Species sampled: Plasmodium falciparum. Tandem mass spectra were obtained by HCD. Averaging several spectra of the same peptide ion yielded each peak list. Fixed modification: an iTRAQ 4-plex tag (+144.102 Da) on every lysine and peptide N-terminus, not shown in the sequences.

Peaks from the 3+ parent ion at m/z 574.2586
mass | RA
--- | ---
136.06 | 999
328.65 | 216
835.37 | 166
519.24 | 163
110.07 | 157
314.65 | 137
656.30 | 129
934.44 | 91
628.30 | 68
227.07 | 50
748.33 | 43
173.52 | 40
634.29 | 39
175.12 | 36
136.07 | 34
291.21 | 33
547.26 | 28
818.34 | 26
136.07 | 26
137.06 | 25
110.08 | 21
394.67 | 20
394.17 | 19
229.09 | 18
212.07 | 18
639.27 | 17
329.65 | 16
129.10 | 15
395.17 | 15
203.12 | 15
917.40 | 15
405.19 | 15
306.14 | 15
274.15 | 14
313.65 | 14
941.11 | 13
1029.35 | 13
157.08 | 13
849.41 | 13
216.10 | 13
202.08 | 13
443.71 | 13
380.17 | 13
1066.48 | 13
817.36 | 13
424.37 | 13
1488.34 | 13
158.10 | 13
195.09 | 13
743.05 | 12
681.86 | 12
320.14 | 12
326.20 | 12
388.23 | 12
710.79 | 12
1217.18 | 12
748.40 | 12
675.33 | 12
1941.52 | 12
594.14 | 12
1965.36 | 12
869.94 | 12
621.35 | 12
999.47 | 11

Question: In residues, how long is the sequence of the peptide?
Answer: It contains 14 residues.

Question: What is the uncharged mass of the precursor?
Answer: M = (m/z − 1.00728) × 3 = 1719.754 Da.

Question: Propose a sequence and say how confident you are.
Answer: {"EMNHMVSNSNNGSR": 0.99}

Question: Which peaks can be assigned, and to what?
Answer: imm H 110.07, y1 175.12, b1 274.15, b4-NH3^2 320.14, b4^2 328.65, b5^2 394.17, b2 405.19, b6^2 443.71, b3 519.24, y5 547.26, a4 628.30, y6 634.29, b4-NH3 639.27, b4 656.30, y7 748.33, y8-H2O 817.36, y8-NH3 818.34, y8 835.37, y9-NH3 917.40, y9 934.44

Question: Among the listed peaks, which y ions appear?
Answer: y1, y5, y6, y7, y8 and y9.

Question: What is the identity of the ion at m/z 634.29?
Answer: The peak at m/z 634.29 belongs to y6, i.e. the last 6 residues (SNNGSR), charge 1+.